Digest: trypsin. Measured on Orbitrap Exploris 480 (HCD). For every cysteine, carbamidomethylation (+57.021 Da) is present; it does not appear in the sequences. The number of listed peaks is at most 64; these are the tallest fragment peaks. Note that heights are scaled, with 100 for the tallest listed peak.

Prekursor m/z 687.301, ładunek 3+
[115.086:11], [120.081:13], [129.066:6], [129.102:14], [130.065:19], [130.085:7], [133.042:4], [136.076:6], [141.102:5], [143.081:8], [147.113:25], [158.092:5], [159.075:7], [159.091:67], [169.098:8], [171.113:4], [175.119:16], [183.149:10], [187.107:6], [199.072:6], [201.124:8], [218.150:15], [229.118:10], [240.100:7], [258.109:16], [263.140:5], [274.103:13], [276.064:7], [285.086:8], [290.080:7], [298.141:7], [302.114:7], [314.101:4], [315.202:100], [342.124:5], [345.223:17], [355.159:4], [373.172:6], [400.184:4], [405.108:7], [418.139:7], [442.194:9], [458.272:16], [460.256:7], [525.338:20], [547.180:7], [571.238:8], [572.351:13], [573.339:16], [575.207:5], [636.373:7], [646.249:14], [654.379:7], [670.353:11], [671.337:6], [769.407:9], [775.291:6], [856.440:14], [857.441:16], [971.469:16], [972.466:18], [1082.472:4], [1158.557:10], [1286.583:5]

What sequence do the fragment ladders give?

The neutral mass is 2058.881 Da for the 3+ precursor at m/z 687.301.

y series, read from the C-terminus, starting from water plus a proton (19.018):
y1 147.113: +128.095 = K
y2 218.150: +71.037 = A
y3 315.202: +97.052 = P
y5 525.338: +210.136 = maybe L/I + P; order not shown
y6 654.379: +129.041 = E
y7 769.407: +115.028 = D
y8 856.440: +87.033 = S
y9 971.469: +115.029 = D
Difference between MH+ and the last y ion: 1088.42 = unidentified residues

From a start of one proton (1.007), the b ions read from the N-terminal end:
b2 143.081: +142.074 = tentatively A + A
b3 258.109: +115.028 = D
b4 418.139: +160.030 = C(+57.02)
b5 547.180: +129.041 = E
b6 646.249: +99.069 = V
b7 775.291: +129.042 = E

Across the two ladders, b 775.291 to the complement of y 971.469: 314.14 = maybe Q + W; order not shown

Result: {142.074}DCEVE{314.14}DSDE{210.136}PAK, incomplete where a mass is shown.

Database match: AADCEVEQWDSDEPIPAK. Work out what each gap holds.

142.074: AA, 142.074 by calculation
314.14: QW, 314.138 by calculation
210.136: PI, 210.137 by calculation
Its calculated mass is 2058.884 Da, and the precursor gives 2058.881.

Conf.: very strong
Peak labels: 147.113 = y1; 218.150 = y2; 315.202 = y3; 525.338 = y5; 654.379 = y6; 769.407 = y7; 856.440 = y8; 971.469 = y9; 143.081 = b2; 258.109 = b3; 418.139 = b4; 547.180 = b5; 646.249 = b6; 775.291 = b7; 129.102 = y1-H2O; 130.085 = y1-NH3; 201.124 = y2-NH3; 636.373 = y6-H2O; 240.100 = b3-H2O; 115.086 = a2; 141.102 = internal-PA-CO; 169.098 = internal-PA; 229.118 = internal-EV; 276.064 = internal-DC; 290.080 = internal-CE; 302.114 = internal-WD; 405.108 = internal-DCE; 133.042 = immonium C(cam); 159.091 = immonium W; 972.466 = y9 M+1